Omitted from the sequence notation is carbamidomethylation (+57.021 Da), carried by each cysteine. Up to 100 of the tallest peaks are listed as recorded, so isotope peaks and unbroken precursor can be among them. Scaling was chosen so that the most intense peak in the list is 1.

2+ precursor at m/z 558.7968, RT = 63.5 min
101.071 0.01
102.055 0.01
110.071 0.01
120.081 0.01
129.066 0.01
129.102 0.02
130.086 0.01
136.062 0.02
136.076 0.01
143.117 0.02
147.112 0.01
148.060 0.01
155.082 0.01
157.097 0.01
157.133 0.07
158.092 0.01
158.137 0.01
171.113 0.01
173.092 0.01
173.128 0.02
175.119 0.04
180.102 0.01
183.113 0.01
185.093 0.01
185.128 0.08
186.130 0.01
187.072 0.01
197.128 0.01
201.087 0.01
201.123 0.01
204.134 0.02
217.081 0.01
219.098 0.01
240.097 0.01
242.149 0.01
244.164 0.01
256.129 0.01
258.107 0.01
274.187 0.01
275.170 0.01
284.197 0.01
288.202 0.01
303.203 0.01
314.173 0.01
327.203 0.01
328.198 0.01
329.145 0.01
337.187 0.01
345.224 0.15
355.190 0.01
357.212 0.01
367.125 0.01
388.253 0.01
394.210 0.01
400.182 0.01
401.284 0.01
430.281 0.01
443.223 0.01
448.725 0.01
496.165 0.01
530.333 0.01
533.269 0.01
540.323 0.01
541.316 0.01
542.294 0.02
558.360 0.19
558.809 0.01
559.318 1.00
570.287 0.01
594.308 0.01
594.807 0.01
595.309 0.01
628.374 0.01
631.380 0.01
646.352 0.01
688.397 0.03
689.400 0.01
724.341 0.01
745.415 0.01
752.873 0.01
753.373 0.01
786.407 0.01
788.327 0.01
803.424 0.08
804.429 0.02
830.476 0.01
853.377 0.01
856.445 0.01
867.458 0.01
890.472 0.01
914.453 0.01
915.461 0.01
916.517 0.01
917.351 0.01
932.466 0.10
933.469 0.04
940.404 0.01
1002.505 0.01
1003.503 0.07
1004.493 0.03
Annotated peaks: 102.055 (immonium E) | 157.133 (a2) | 158.092 (y1-NH3) | 158.137 (a2 M+1) | 173.092 (AE-CO internal) | 175.119 (y1) | 185.128 (b2) | 186.130 (b2 M+1) | 201.087 (AE internal) | 288.202 (y2) | 314.173 (b3) | 401.284 (y3) | 530.333 (y4) | 631.380 (y5) | 688.397 (y6) | 689.400 (y6 M+1) | 803.424 (y7) | 804.429 (y7 M+1) | 914.453 (y8-H2O) | 915.461 (y8-H2O M+1) | 932.466 (y8) | 933.469 (y8 M+1) | 1003.503 (y9)
Shortlist:
1) IAEDGTEIIR | 0.99
PTMs: none; Monoisotopic mass: 1115.5823 Da; Share of listed intensity explained: 26%; Cleavages seen: 9 of 9; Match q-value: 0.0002; Observed mass: 1115.579 Da; Order not shown by the fragments: none

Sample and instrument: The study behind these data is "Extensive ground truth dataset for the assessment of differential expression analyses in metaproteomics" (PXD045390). Proteins were cut into peptides with trypsin. Which instrument and fragmentation? Orbitrap Exploris 480 and HCD.